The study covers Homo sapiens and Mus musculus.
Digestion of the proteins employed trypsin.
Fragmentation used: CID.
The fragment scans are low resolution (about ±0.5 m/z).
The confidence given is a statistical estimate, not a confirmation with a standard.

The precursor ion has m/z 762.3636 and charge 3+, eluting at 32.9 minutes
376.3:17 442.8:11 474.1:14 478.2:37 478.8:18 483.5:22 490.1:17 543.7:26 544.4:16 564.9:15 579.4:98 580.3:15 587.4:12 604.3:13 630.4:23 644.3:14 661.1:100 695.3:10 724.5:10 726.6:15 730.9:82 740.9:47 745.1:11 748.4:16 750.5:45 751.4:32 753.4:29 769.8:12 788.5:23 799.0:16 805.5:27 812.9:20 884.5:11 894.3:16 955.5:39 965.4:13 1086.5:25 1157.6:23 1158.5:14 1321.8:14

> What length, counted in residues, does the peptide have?
The peptide has 17 residues.

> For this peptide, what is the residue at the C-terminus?
That is lysine (K).

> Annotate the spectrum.
376.3,y1
442.8,b6++
478.2,b7++
483.5,y7++
543.7,b8++
564.9,y8++
579.4,b9++
587.4,y3-NH3
604.3,y3
644.3,y4-NH3
661.1,b10++
740.9,b11++
748.4,y5
750.5,y12++
769.8,b12++
788.5,y6-NH3
805.5,y6
812.9,b13++
884.5,b6
955.5,b7 or b16++
965.4,y7
1086.5,b8
1157.6,b9
1158.5,b9 iso1

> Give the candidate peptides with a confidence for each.
(+229.16)-SGM(+15.99)YTVAMAYC(+57.02)GSGNNK(+229.16), 98%

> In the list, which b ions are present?
b6, b7, b8, b9, b10, b11, b12 and b13.

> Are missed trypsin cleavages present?
Zero.

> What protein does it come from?
26S proteasome non-ATPase regulatory subunit 1 (PSMD1, Q99460, Homo sapiens), residues 581 to 597; it is shared, with other genes numbering 1.

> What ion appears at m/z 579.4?
Peak at m/z 579.4, assigned b9++: the first 9 residues (SGMYTVAMA), charge 2+.